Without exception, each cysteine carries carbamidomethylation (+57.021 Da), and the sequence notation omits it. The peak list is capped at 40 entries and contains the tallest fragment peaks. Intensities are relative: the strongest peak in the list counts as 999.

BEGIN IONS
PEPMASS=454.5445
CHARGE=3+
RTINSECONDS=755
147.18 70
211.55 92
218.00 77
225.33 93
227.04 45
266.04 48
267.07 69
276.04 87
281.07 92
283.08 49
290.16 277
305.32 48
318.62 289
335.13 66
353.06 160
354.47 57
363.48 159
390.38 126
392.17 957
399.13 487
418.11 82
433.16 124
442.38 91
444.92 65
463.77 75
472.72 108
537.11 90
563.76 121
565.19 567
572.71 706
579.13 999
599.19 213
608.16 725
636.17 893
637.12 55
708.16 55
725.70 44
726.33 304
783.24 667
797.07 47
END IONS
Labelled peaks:
m/z 218.00: y2 +AK
m/z 418.11: y4 +EA
m/z 565.19: y5 +M(+15.99)
m/z 283.08: y5^2
m/z 636.17: y6 +A
m/z 318.62: y6^2
m/z 783.24: y7 +F
m/z 392.17: y7^2
m/z 266.04: b2 +HQ
m/z 353.06: b3 +S
m/z 579.13: b5 +PE
m/z 290.16: b5^2
m/z 726.33: b6 +F
m/z 363.48: b6^2
m/z 399.13: b7^2 +A
m/z 472.72: b8^2 +M(+15.99)
m/z 537.11: b9^2 +E
m/z 572.71: b10^2 +A
m/z 608.16: b11^2 +A
m/z 335.13: b3-H2O
m/z 433.16: b4-NH3
m/z 708.16: b6-H2O
m/z 463.77: b8-H2O^2
m/z 563.76: b10-H2O^2
m/z 599.19: b11-H2O^2
m/z 637.12: y6+i
Proposed peptide: HQSPEFAM(+15.99)EAAK (99%)
Mods: oxidation on M8; Elemental formula: C58H88N16O20S; Monoisotopic mass: 1360.6082 Da; Precursor mass error: +2.6 ppm; Intensity explained: 89%; Bonds covered: 9 of 11; Protein match: Phosphoglucomutase (C8U37_106131, A0A2T5IMG8); Location: 96-107; Organism: Trichococcus patagoniensis; Neutral mass: 1360.612 Da; Residues whose order the peaks leave open: H1-Q2, P4-E5

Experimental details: Sample species: Trichococcus patagoniensis. Conditions of this sample: strain: DSM 18806T; material: cells; treatment: growth at 0 °C; extract: French press lysate, in-gel tryptic digest; fraction: gel slice b. Proteins were digested with trypsin. Mass spectrometer: LTQ Orbitrap. Fragmentation method: CID. Fragments were measured at unit resolution, so match them within 0.5 m/z.